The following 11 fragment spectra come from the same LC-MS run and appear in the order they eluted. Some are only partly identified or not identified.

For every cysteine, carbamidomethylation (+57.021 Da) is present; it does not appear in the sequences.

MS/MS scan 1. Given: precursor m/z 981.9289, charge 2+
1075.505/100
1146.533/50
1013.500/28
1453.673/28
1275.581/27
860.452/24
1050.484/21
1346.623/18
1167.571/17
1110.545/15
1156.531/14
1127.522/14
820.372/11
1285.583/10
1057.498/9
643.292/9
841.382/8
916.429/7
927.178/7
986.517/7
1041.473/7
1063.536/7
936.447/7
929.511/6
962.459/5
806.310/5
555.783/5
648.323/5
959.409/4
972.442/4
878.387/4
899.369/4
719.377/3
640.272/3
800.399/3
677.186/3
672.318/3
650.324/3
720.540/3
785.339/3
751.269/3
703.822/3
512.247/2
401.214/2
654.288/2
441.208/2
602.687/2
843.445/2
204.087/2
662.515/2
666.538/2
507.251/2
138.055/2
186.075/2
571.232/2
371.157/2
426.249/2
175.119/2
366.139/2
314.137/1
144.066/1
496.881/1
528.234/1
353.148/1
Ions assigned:
- y1, 175.12
- y3, 401.21
- y8, 820.37
- y11, 1075.51
- y12, 1146.53
- y13, 1275.58
- y14, 1346.62
- y11-H2O, 1057.50
- internal PTD, 314.14
- internal DGPT, 371.16
Best match: MDGPTDAEAPSASSSSAPER
Estimated probability: 0.90
Monoisotopic mass: 1961.8273 Da | Cleavages seen: 7 of 19 | Neutral mass: 1961.843 Da

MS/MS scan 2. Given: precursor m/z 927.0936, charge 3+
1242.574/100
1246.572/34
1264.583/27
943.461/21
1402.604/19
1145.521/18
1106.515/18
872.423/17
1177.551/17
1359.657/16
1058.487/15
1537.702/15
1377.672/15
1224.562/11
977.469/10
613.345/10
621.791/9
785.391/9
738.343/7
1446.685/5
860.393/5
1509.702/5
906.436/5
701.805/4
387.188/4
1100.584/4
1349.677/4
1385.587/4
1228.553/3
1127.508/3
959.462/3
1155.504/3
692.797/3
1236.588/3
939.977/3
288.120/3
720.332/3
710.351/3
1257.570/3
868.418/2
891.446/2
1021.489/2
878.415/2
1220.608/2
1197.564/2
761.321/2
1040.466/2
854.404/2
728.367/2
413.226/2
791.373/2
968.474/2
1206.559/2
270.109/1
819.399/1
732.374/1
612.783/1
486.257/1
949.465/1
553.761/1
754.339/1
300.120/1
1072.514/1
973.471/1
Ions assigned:
- y3, 413.23
- y5, 613.35
- y6, 728.37
- y7, 785.39
- y8, 872.42
- y9, 943.46
- y10, 1058.49
- y11, 1145.52
- y12, 1242.57
- y12²⁺, 621.79
- y13, 1402.60
- y13²⁺, 701.81
- y24²⁺, 1246.57
- b3, 288.12
- b4, 387.19
- b5, 486.26
- b7, 738.34
- b9, 906.44
- b10, 977.47
- b11, 1106.52
- b11²⁺, 553.76
- b12, 1177.55
- b13, 1264.58
- b14, 1377.67
- b15, 1537.70
- y11-H2O, 1127.51
- y12-H2O, 1224.56
- y12-H2O²⁺, 612.78
- y13-NH3, 1385.59
- y13-H2O²⁺, 692.80
- b3-H2O, 270.11
- b7-H2O, 720.33
- b10-H2O, 959.46
- b14-H2O, 1359.66
- a7, 710.35
- a13, 1236.59
- a14, 1349.68
- a15, 1509.70
- internal PSD, 300.12
Best match: (ac)-SSAVVDHPAAEASLCPSDASGDSLHTR
Estimated probability: 0.99
Monoisotopic mass: 2778.2515 Da | Cleavages seen: 19 of 26 | Neutral mass: 2778.259 Da

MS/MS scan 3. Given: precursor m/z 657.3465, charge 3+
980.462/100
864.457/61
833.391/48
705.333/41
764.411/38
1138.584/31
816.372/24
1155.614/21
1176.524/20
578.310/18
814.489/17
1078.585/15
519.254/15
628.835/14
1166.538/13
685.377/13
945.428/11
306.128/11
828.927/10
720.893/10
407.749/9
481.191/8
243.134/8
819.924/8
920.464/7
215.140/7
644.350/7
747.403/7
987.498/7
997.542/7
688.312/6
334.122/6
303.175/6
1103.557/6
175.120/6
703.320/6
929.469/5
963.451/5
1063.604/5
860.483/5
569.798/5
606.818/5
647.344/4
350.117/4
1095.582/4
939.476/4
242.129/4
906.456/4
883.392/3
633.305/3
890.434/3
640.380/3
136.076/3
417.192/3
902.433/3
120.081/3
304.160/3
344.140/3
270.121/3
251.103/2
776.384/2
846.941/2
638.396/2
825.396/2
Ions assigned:
- y1, 175.12
- y6, 814.49
- y6²⁺, 407.75
- y9, 1155.61
- y9²⁺, 578.31
- y10²⁺, 628.84
- y11²⁺, 685.38
- y12²⁺, 720.89
- y13²⁺, 764.41
- y14²⁺, 828.93
- y15²⁺, 864.46
- b2, 243.13
- y9-NH3, 1138.58
- y9-NH3²⁺, 569.80
- y14-H2O²⁺, 819.92
- y16-NH3²⁺, 920.46
- a2, 215.14
Best match: LEAESALTPEDLEQLRR
Estimated probability: 0.99
Monoisotopic mass: 1969.0116 Da | Cleavages seen: 9 of 16 | Organism: Toxoplasma gondii | Neutral mass: 1969.018 Da
Looks chimeric with: M(ox)WFQWSEQR (2+, m/z 657.29): b2 334.12, b3 481.19, y4 519.25, y5 705.33, y6 833.39, y7 980.46, y8 1166.54

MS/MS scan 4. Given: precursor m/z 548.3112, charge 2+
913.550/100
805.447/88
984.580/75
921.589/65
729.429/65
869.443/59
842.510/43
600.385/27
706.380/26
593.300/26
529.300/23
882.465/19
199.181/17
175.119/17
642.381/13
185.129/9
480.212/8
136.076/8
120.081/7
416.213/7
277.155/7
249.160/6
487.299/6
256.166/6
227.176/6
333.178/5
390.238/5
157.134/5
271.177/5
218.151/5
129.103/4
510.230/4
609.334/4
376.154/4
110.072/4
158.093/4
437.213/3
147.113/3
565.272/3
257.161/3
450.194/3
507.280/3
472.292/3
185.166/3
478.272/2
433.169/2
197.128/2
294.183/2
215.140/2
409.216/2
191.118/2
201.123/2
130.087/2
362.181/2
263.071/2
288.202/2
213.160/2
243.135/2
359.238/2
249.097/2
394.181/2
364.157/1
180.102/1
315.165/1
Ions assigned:
- y1, 147.11
- y2, 218.15
- y3, 333.18
- y4, 480.21
- y5, 593.30
- y6, 706.38
- y7, 869.44
- b2, 227.18
- b3, 390.24
- y1-H2O, 129.10
- y1-NH3, 130.09
- y2-NH3, 201.12
- y3-H2O, 315.17
- y4-CH4SO, 416.21
- y5-CH4SO, 529.30
- y6-CH4SO, 642.38
- y7-CH4SO, 805.45
- a2, 199.18
- internal LM(ox)D, 376.15
- immonium Y, 136.08
Best match: LIYLLM(ox)DAK
Estimated probability: 0.99
Monoisotopic mass: 1094.6046 Da | Cleavages seen: 7 of 8 | Organism: Toxoplasma gondii | Neutral mass: 1094.608 Da

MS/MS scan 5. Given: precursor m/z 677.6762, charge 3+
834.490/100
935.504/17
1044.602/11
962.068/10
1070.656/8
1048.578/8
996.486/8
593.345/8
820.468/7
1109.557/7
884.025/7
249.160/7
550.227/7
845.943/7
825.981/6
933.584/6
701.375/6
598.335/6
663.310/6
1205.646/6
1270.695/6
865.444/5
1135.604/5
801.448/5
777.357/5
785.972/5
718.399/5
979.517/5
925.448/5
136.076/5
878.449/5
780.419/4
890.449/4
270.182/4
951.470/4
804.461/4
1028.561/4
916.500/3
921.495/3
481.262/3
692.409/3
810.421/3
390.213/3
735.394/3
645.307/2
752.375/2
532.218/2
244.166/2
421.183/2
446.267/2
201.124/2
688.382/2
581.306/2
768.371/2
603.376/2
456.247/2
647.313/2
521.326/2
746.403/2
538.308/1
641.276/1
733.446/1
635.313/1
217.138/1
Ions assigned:
- y5, 603.38
- y6, 718.40
- y7, 865.44
- y10, 1205.65
- y6-NH3, 701.38
- y9-CH4SO, 1028.56
- y11-CH4SO, 1270.70
- a2, 249.16
- immonium Y, 136.08
Best match: YLPDAHEINLM(ox)DELTLK
Estimated probability: 0.90
Monoisotopic mass: 2030.0030 Da | Cleavages seen: 4 of 16 | Organism: Toxoplasma gondii | Neutral mass: 2030.007 Da

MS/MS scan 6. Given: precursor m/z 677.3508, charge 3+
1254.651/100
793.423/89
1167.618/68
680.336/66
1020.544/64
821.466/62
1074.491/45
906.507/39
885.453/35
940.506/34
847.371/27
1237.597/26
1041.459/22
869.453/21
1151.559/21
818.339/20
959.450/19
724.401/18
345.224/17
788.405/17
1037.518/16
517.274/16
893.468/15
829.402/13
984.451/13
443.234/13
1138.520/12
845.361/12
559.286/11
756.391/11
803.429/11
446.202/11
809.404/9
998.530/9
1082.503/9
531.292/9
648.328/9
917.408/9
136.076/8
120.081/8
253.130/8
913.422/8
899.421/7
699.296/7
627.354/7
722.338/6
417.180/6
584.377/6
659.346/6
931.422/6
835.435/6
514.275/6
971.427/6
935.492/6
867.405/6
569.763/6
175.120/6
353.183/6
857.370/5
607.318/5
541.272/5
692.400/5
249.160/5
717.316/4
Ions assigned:
- y1, 175.12
- y7, 788.41
- y8, 885.45
- y8²⁺, 443.23
- b9, 998.53
- immonium F, 120.08
Best match: QLVQETTTPFPFAPNPSR
Estimated probability: 0.60
Neutral mass: 2029.031 Da

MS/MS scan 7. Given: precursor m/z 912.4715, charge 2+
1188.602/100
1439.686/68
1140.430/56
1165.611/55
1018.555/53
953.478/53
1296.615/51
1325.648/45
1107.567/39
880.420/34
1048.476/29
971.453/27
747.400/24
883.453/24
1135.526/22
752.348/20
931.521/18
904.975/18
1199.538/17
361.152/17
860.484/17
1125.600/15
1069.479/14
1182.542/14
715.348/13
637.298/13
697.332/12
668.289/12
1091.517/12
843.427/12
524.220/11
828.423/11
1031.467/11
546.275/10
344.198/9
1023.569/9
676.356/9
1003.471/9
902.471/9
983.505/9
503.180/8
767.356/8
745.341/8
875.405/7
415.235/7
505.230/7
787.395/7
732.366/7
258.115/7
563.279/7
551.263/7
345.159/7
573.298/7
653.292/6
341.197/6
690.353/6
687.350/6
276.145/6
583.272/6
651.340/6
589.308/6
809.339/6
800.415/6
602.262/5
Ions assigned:
- y5, 563.28
- y6, 676.36
- y7, 747.40
- y8, 860.48
- y9, 931.52
- y10, 1018.56
- y11, 1165.61
- y12, 1325.65
- y13, 1439.69
- b8-H2O, 875.41
Best match: SVVVNCFSALALTETGR
Estimated probability: 0.99
Monoisotopic mass: 1822.9247 Da | Cleavages seen: 9 of 16 | Neutral mass: 1822.928 Da

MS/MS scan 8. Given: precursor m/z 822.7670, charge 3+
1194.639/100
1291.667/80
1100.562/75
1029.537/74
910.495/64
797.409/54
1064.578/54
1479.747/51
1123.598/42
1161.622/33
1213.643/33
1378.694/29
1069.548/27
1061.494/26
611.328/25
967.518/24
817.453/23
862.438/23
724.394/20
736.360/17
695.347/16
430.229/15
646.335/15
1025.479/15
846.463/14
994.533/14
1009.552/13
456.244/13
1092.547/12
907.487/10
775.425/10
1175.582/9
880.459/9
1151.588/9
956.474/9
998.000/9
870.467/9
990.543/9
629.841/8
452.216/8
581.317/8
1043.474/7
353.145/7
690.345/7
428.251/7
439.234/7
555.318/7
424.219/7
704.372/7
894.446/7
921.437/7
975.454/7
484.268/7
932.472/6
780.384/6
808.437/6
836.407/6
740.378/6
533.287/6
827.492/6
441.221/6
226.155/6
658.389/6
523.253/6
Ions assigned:
- y4, 430.23
- y6, 695.35
- y7, 808.44
- y8, 907.49
- y9, 994.53
- y10²⁺, 533.29
- y12, 1291.67
- y12²⁺, 646.34
- y13, 1378.69
- y14, 1479.75
- y14²⁺, 740.38
- b5, 456.24
- b6, 555.32
- y16-H2O²⁺, 862.44
- b9-H2O, 870.47
- b23-H2O²⁺, 1151.59
- a5, 428.25
Best match: VAGDLVVAYVTSPEASVLHQPGEK
Estimated probability: 0.90
Monoisotopic mass: 2465.2802 Da | Cleavages seen: 11 of 23 | Neutral mass: 2465.279 Da

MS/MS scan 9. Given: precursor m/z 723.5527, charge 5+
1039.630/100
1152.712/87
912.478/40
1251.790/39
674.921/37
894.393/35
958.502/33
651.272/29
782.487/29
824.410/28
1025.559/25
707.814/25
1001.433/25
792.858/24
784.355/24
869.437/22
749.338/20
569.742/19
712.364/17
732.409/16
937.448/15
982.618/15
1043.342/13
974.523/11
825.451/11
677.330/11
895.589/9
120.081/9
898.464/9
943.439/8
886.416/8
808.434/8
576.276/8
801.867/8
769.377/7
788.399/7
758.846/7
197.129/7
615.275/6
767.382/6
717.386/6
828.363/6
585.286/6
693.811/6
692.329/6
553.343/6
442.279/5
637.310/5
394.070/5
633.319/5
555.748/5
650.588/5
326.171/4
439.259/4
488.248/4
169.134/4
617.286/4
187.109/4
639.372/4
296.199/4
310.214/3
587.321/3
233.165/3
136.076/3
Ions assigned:
- y6, 712.36
- y7, 825.45
- y8, 912.48
- y9, 1025.56
- y13²⁺, 732.41
- b9²⁺, 569.74
- b10²⁺, 651.27
- b11²⁺, 707.81
- b15²⁺, 894.39
- b12-H2O²⁺, 749.34
- b13-H2O²⁺, 792.86
- b14-H2O²⁺, 828.36
- internal EPV, 326.17
- internal PVELLS, 639.37
- immonium F, 120.08
- immonium Y, 136.08
Best match: LRQEEDDDHYITSANFSEPVELLSLAEDLHK
Estimated probability: 0.90
Monoisotopic mass: 3612.7220 Da | Cleavages seen: 9 of 30 | Organism: Toxoplasma gondii | Neutral mass: 3612.727 Da
Looks chimeric with: VPVLGSLLNLPGIR (2+, m/z 724.46): b2 197.13, b3 296.20, y4 442.28, y7 782.49, y10 1039.63, y11 1152.71

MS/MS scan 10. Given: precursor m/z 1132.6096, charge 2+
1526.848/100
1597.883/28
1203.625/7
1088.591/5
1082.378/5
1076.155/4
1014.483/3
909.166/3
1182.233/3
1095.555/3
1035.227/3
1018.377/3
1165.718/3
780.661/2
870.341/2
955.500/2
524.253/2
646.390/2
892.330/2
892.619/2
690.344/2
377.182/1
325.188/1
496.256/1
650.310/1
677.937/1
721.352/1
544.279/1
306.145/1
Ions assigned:
- y6, 646.39
- y10, 1088.59
- y11, 1203.63
- y14, 1526.85
- y15, 1597.88
- b7-NH3, 650.31
- b8-NH3, 721.35
- internal PNL, 325.19
Best match: ASPSPNLAPILDEALEASSLLR
Estimated probability: 0.60
Neutral mass: 2263.205 Da

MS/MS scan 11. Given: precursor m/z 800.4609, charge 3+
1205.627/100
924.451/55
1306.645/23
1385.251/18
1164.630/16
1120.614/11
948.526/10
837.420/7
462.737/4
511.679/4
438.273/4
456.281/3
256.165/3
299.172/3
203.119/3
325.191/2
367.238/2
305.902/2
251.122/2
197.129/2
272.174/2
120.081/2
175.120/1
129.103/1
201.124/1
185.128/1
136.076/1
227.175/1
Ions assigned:
- y1, 175.12
- y8, 924.45
- y11, 1205.63
- b2, 185.13
- b3, 256.17
- b5, 456.28
- b5-H2O, 438.27
- internal LS, 201.12
- internal LL, 227.18
- internal LGQ, 299.17
Best match: LAALSLLGQLLTPALPALHDSER
Estimated probability: 0.90
Monoisotopic mass: 2398.3584 Da | Cleavages seen: 6 of 22 | Neutral mass: 2398.361 Da

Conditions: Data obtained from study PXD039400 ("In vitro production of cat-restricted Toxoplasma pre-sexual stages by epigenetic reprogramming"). Organisms in this study: Homo sapiens and Toxoplasma gondii RH. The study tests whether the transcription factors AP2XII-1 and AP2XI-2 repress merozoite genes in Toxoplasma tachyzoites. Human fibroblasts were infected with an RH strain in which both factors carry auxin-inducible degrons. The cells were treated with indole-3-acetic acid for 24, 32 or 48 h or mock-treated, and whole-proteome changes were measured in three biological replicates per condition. Sample details: strain: RH AP2XII-1 mAID / AP2XI-2 mAID; material: infected human foreskin fibroblast cells; genotype: AP2XII-1 and AP2XI-2 conditional double knockdown (auxin-inducible degron); treatment: indole-3-acetic acid (AP2 depletion); time: 48 h; medium: DMEM with 10% fetal bovine serum. The proteins were cleaved with trypsin. Mass spectrometer used: Q Exactive HF.